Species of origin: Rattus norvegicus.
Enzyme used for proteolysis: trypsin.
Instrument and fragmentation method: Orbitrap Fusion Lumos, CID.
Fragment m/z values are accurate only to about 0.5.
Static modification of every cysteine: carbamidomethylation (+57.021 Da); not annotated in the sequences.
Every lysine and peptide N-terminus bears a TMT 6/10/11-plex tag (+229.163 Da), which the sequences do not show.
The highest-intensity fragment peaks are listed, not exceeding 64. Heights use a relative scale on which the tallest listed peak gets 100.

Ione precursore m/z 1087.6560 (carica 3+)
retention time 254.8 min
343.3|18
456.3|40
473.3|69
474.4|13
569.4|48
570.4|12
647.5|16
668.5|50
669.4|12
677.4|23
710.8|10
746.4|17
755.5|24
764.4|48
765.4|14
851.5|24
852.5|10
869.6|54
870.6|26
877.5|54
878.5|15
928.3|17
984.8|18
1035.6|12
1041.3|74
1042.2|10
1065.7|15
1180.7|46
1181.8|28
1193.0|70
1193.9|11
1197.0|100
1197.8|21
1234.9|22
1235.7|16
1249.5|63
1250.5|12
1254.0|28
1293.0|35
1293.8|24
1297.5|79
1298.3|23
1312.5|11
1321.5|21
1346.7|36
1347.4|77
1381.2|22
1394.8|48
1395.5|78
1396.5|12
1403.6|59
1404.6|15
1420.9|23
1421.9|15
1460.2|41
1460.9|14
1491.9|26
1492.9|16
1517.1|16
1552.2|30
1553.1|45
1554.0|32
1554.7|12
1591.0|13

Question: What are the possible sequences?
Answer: LLIVSNPVDILTYVAWKISGFPK
Estimated confidence: probable
Not ruled out: IIIVSNPVDILTYVAWKLSGFPK - unlikely
Leucine and isoleucine cannot be told apart here.

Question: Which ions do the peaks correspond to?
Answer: b1 = 343.3; b2 = 456.3; y2 = 473.3; y2+i = 474.4; b3 = 569.4; b3+i = 570.4; b10^2 = 647.5; b4 = 668.5; b4+i = 669.4; y4 = 677.4; y5-18 or y9^2 = 746.4; b5 = 755.5; y5 = 764.4; y5+i = 765.4; b6-18 = 851.5; b6 = 869.6; b6+i = 870.6; y6 = 877.5; y6+i = 878.5; y12^2 = 928.3; y13^2 = 984.8; y14^2 = 1041.3; b8 = 1065.7; b9 = 1180.7; b9+i = 1181.8; b17^2 = 1193.0; y17^2 = 1197.0; y7 = 1234.9; y7+i = 1235.7; b18^2 = 1249.5; y18^2 = 1254.0; b19^2 = 1293.0; y19^2 = 1297.5; b20^2 = 1321.5; y20^2 = 1346.7; b21^2 = 1394.8; y21^2 = 1403.6; y8 = 1420.9; y8+i = 1421.9; y22^2 = 1460.2; y9 = 1491.9; y9+i = 1492.9; y10 = 1591.0

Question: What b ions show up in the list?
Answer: b1, b2, b3, b4, b5, b6, b8, b9, b10, b17, b18, b19, b20 and b21.